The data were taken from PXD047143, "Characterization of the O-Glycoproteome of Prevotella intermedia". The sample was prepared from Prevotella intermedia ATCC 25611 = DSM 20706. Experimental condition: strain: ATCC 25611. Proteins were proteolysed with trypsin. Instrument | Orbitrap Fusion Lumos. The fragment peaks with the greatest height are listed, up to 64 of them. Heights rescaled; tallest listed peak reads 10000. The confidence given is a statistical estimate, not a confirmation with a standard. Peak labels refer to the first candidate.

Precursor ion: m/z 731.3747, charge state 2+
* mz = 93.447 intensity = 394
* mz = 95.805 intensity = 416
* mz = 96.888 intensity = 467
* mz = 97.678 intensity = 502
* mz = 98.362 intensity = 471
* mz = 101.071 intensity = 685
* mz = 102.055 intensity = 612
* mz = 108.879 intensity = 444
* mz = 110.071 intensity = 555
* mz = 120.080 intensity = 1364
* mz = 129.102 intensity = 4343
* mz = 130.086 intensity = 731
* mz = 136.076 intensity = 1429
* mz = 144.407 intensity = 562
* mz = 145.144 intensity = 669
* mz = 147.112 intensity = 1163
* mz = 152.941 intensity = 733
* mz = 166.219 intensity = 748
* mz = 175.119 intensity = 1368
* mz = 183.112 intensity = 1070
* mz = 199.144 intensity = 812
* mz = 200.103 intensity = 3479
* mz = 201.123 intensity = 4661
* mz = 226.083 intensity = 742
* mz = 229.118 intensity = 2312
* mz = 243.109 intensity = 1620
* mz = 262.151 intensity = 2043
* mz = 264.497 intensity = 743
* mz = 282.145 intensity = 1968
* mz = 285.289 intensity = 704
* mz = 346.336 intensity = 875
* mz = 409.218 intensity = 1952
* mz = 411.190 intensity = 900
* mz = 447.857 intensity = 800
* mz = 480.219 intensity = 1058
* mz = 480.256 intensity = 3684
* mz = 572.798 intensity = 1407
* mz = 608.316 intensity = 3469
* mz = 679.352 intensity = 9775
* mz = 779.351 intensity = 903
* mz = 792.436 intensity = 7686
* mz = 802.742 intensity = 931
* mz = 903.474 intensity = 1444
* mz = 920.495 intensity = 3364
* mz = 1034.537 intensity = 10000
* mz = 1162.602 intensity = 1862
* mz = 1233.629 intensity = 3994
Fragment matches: 101.071 -> Q immonium; 102.055 -> a1; 120.080 -> F immonium; 175.119 -> y1; 200.103 -> int AQ; 201.123 -> a2; 229.118 -> b2; 243.109 -> int QN; 262.151 -> y2; 282.145 -> b3-H2O; 409.218 -> y3; 411.190 -> b4-NH3; 480.256 -> y4; 572.798 -> y10-H2O++; 608.316 -> y5; 679.352 -> y6; 792.436 -> y7; 903.474 -> y8-NH3; 920.495 -> y8; 1034.537 -> y9; 1162.602 -> y10; 1233.629 -> y11
Peptide matches:
1) EVAQNQLAQAFSR | 0.99
Calculated mass: 1460.7372 Da
Share of listed intensity explained: 76%
Bonds covered: 11 of 12
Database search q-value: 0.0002
Residues whose order the peaks leave open: E1-V2